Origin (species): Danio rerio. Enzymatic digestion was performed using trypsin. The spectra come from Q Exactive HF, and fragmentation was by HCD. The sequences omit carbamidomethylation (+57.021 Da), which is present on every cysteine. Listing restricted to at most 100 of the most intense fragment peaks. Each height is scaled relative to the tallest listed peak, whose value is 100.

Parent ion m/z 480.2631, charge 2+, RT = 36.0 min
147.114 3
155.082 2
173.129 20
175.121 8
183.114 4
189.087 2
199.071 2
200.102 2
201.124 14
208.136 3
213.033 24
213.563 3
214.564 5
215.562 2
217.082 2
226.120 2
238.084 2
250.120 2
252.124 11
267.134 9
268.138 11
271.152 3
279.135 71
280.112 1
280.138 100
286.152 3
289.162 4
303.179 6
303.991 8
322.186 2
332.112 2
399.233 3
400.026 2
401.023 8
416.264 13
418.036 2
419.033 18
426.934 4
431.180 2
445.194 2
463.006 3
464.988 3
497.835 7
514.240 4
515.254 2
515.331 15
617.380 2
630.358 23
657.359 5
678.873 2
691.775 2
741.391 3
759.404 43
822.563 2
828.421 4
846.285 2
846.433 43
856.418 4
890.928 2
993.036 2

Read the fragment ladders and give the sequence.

Charge 2+ and m/z 480.2631 put the neutral mass of the precursor at 958.512 Da.

The y ladder begins at 19.018 (water plus a proton) and is read from the C-terminus:
y1 175.121: +156.103 = R
y2 303.179: +128.058 = Q
y3 416.264: +113.085 = L/I
y4 515.331: +99.067 = V
y5 630.358: +115.027 = D
y6 759.404: +129.046 = E
y7 846.433: +87.029 = S
Step from the last y ion to MH+: 113.09 = L/I

b-ion ladder, read starting at the N-terminus, from a single proton (1.007):
b2 201.124: +200.117 = a gap, perhaps L/I + S, or T + V
b4 445.194: +244.070 = a gap, perhaps D + E, or M(+15.99) + P

Answer: the peptide is LSEDVLQR, with calculated mass 958.508 Da. The ladders do not distinguish L from I.

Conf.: 0.99
Peak identities: {"a(2)": 173.129, "y(1)": 175.121, "b(2)-18": 183.114, "b(2)": 201.124, "y(2)-17": 286.152, "y(2)": 303.179, "internal-SED": 332.112, "y(3)-17": 399.233, "y(3)": 416.264, "internal-SEDV": 431.180, "b(4)": 445.194, "y(4)": 515.331, "y(5)": 630.358, "y(6)-18": 741.391, "y(6)": 759.404, "y(7)-18": 828.421, "y(7)": 846.433}